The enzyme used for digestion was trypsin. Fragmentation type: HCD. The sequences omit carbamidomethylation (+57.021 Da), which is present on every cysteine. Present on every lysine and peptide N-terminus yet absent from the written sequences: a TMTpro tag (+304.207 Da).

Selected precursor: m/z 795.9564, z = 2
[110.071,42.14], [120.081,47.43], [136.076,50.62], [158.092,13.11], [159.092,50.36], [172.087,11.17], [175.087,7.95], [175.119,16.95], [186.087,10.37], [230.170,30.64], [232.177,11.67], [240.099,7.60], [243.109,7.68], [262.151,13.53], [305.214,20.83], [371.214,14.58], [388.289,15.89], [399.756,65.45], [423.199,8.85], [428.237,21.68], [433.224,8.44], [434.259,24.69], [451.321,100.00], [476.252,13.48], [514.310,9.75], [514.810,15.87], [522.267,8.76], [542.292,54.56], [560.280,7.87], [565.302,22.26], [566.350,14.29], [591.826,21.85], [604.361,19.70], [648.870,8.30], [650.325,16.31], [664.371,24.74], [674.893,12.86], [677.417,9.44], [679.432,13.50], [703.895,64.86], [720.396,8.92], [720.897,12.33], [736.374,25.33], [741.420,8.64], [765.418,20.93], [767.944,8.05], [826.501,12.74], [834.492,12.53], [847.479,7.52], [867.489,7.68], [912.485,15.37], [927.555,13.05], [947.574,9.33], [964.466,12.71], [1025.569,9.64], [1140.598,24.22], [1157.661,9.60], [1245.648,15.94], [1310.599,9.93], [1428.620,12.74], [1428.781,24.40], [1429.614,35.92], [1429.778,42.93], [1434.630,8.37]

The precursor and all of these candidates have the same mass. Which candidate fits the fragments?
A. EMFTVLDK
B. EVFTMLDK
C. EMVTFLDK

The answer is C.

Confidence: 99%
Fragment matches: {"451.321": "y1", "120.081": "immonium F", "664.371": "b3", "434.259": "b1", "1140.598": "b7", "565.302": "b2", "765.418": "b4", "305.214": "whole tag", "912.485": "b5", "566.350": "y2", "679.432": "y3", "927.555": "y5", "826.501": "y4", "1025.569": "b6", "1157.661": "y7"}